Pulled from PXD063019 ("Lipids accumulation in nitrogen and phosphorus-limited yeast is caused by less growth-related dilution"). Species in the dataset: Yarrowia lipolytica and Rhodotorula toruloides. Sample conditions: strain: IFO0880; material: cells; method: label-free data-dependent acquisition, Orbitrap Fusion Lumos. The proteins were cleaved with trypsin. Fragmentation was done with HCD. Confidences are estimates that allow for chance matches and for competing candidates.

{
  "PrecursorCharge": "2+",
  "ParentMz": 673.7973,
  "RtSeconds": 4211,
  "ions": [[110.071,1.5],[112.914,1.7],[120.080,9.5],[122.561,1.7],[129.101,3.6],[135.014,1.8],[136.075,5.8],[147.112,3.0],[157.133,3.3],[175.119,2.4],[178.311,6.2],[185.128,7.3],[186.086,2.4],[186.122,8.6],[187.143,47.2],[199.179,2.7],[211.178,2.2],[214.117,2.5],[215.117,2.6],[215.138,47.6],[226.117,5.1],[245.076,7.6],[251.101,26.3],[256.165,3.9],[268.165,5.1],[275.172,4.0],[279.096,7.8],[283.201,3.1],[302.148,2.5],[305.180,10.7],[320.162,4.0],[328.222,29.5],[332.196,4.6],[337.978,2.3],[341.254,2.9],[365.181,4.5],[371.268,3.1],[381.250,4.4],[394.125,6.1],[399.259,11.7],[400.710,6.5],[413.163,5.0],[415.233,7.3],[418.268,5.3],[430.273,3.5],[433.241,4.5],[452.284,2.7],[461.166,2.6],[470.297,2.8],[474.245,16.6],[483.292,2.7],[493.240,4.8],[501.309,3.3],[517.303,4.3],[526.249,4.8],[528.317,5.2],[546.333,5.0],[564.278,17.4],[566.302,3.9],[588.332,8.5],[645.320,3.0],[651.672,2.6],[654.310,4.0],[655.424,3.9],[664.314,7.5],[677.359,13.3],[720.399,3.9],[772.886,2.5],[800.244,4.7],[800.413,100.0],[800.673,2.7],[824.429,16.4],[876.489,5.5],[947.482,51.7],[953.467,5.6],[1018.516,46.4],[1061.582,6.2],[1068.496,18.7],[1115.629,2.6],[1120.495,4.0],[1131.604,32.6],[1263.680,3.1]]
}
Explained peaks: y1 = 147.11, y2 = 365.18, y3 = 493.24, y4 = 564.28, y5 = 677.36, y6 = 824.43, y7 = 953.47, y8 = 1068.50, b2 = 279.10, b3 = 394.13, y1-H2O = 129.10, a2 = 251.10, immonium F = 120.08, immonium Y = 136.08
Best candidate: DYDEFLAQW(diox)K
Certainty: fairly high, 90%
Mods: dioxidation on W9; Elemental formula: C62H83N13O21; Theoretical neutral mass: 1345.5826 Da; Intensity explained: 19%; Bonds covered: 8 of 9; Precursor neutral mass: 1345.580 Da